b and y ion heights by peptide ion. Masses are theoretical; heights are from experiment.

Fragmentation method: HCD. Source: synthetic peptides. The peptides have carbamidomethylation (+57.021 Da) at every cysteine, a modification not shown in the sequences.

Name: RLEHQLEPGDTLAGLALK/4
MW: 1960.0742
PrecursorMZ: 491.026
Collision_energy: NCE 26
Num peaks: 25
147.113 4 y1
260.197 7 y2
286.692 7 y6^2+
331.234 8 y3
332.680 5 b5^2+
343.234 4 y7^2+
389.222 4 b6^2+
399.235 1 b3
426.214 5 b11^3+
444.318 6 y4
453.743 28 b7^2+
501.340 53 y5
502.270 3 b8^2+
530.780 10 b9^2+
536.294 6 b4
572.377 100 y6
588.294 53 b10^2+
638.818 68 b11^2+
664.353 4 b5
685.461 12 y7
695.360 6 b12^2+
759.389 3 b14^2+
777.437 7 b6
786.508 2 y8
906.479 35 b7

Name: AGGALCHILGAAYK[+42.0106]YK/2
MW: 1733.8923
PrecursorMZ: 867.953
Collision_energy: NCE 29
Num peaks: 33
147.113 27 y1
186.087 15 b3
257.124 41 b4
310.176 69 y2
370.208 19 b5
480.282 48 y3
511.266 4 b11^2+
530.239 13 b6
546.785 3 b12^2+
603.338 13 y10^2+
643.345 37 y4
667.298 73 b7
683.353 24 y11^2+
713.369 9 b14^2+
714.382 23 y5
739.895 16 y12^2+
775.413 3 y13^2+
780.382 77 b8
785.419 17 y6
803.924 10 y14^2+
832.435 8 y15^2+
842.441 84 y7
893.466 44 b9
950.488 13 b10
955.525 100 y8
1021.525 28 b11
1068.609 51 y9
1092.562 34 b12
1205.668 43 y10
1255.625 27 b13
1365.698 25 y11
1425.731 22 b14
1588.794 4 b15

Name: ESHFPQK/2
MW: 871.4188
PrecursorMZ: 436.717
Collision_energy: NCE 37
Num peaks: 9
147.113 72 y1
275.171 19 y2
328.679 21 y5^2+
354.141 100 b3
372.224 95 y3
501.209 28 b4
519.293 35 y4
598.262 5 b5
656.352 5 y5

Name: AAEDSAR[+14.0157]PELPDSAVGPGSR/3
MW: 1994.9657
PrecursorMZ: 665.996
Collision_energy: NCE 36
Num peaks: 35
143.081 37 b2
175.119 7 y1
208.616 8 y4^2+
237.127 1 y5^2+
272.124 7 b3
286.661 2 y6^2+
319.172 4 y3
387.151 2 b4
416.225 32 y4
471.220 1 b9^2+
471.736 10 y10^2+
473.247 100 y5
474.183 1 b5
527.762 1 b10^2+
528.278 2 y11^2+
572.315 55 y6
576.288 1 b11^2+
641.325 1 y13^2+
643.352 18 y7
715.337 9 b7
726.384 8 y14^2+
730.384 60 y8
761.902 16 y15^2+
805.418 48 y16^2+
845.411 29 y9
862.932 53 y17^2+
927.453 62 y18^2+
941.432 52 b9
942.464 60 y10
962.972 9 y19^2+
1054.516 42 b10
1266.596 4 b12
1281.643 13 y13
1353.628 3 b13
1424.665 4 b14

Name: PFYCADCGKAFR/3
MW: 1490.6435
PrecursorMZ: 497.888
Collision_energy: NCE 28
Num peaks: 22
175.119 5 y1
245.128 22 b2
261.163 1 y4^2+
289.674 2 y5^2+
322.187 4 y2
369.689 20 y6^2+
393.224 13 y3
408.192 4 b3
427.203 3 y7^2+
462.721 8 y8^2+
521.319 3 y4
542.737 50 y9^2+
568.222 3 b4
578.341 9 y5
624.268 100 y10^2+
639.260 1 b5
697.803 54 y11^2+
738.372 10 y6
754.286 5 b6
853.398 9 y7
924.436 16 y8
1084.466 8 y9

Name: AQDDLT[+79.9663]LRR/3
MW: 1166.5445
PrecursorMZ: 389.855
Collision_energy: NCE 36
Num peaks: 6
166.114 3 y2^2+
175.119 100 y1
200.103 15 b2
222.656 25 y3^2+
331.220 4 y2
444.304 14 y3

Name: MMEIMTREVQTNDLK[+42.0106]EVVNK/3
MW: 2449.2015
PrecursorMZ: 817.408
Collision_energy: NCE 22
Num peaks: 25
147.113 20 y1
261.156 32 y2
263.088 37 b2
360.224 35 y3
392.131 43 b3
459.293 12 y4
505.215 11 b4
561.261 15 b9^2+
588.335 28 y5
601.325 12 y10^2+
665.354 15 y11^2+
758.441 14 y6
907.984 36 y15^2+
931.944 9 b15^2+
973.504 96 y16^2+
986.552 30 y8
1022.447 11 b8
1030.046 43 y17^2+
1046.000 12 b17^2+
1094.568 100 y18^2+
1100.595 15 y9
1121.515 31 b9
1160.088 30 y19^2+
1201.642 30 y10
1249.574 13 b10

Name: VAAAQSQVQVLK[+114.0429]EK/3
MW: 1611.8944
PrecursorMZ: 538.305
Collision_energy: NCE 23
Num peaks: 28
147.113 5 y1
171.113 38 b2
242.150 9 b3
276.155 7 y2
313.187 5 b4
316.192 3 y4^2+
365.727 3 y5^2+
429.756 6 y6^2+
441.246 8 b5
479.290 4 y7^2+
518.293 23 y3
528.278 2 b6
543.319 2 y8^2+
586.835 12 y9^2+
631.377 42 y4
650.865 11 y10^2+
656.336 27 b7
686.383 25 y11^2+
721.902 100 y12^2+
730.446 37 y5
755.405 12 b8
757.420 47 y13^2+
858.504 36 y6
883.463 13 b9
957.573 14 y7
982.532 4 b10
1085.631 2 y8
1172.663 5 y9

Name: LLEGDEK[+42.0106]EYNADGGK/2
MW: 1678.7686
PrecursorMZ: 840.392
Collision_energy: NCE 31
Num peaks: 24
147.113 9 y1
204.134 10 y2
227.175 100 b2
261.156 59 y3
356.218 11 b3
376.183 43 y4
413.239 2 b4
447.220 37 y5
512.241 5 y9^2+
528.266 8 b5
561.263 63 y6
657.309 3 b6
662.786 2 y12^2+
724.326 94 y7
727.307 9 y13^2+
783.850 8 y14^2+
827.415 4 b7
853.369 94 y8
1023.474 62 y9
1152.517 35 y10
1267.544 17 y11
1324.565 86 y12
1453.608 58 y13
1566.692 2 y14

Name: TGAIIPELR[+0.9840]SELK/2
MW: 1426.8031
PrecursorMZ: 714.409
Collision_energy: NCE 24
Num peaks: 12
147.113 1 y1
159.076 2 b2
230.114 15 b3
260.197 1 y2
343.198 50 b4
456.282 37 b5
476.271 3 y4
486.772 6 y8^2+
543.314 5 y9^2+
972.536 100 y8
1085.620 18 y9
1198.704 2 y10

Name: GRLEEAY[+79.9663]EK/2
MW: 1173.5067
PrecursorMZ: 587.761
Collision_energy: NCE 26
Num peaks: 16
214.130 15 b2
276.155 23 y2
327.214 11 b3
450.187 10 b7^2+
456.257 28 b4
514.708 3 b8^2+
519.185 22 y3
559.250 6 y8^2+
585.299 36 b5
590.222 30 y4
656.336 35 b6
719.265 12 y5
848.307 12 y6
899.366 54 b7
961.391 22 y7
1028.408 100 b8